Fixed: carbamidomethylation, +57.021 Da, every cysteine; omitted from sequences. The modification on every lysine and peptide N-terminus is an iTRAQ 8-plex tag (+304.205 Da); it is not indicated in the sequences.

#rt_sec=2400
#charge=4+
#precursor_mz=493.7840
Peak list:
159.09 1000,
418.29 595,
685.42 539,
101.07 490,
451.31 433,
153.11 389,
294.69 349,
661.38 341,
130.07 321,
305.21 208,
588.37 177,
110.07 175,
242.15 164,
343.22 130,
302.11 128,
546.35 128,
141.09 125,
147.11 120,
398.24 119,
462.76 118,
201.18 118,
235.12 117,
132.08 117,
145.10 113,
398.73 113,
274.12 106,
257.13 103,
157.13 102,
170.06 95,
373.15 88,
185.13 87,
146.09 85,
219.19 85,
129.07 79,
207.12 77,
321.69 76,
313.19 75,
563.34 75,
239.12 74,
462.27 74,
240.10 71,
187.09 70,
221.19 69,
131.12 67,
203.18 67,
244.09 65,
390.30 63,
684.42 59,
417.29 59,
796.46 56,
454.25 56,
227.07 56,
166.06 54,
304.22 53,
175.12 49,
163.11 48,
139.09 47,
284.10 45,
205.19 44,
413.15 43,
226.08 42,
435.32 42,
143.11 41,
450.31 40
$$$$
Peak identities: 451.31 = y1 +K, 588.37 = y2 +H, 294.69 = y2^2, 685.42 = y3 +P, 343.22 = y3^2, 418.29 = b1 +L, 546.35 = b2 +Q, 661.38 = b3 +D, 796.46 = y4-NH3, 398.73 = y4-NH3^2, 462.76 = y5-NH3^2, 390.30 = a1, 157.13 = int AL-CO, 185.13 = int AL, 207.12 = int PH-CO, 235.12 = int PH, 242.15 = int LQ, 274.12 = int DW-CO, 302.11 = int DW, 313.19 = int ALQ, 101.07 = immonium Q, 110.07 = immonium H, 159.09 = immonium W, 305.21 = cleaved tag
Rank 1: LQDWALQQPHK (almost certain)
Mods: only the fixed ones
Mass error: -4.2 ppm
Matched intensity: 63%
Bonds covered: 6 of 10
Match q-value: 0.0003
Measured neutral mass: 1971.107 Da

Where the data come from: Sampled organism(s): Capra hircus. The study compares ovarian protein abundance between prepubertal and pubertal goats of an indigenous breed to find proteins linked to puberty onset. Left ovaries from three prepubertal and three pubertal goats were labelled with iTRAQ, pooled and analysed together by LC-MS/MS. Sample details: strain: Anhui white goat; material: ovary; itraq mix: prepubertal and pubertal ovaries. The peptides result from digestion with trypsin. The peptides were measured on Q Exactive HF.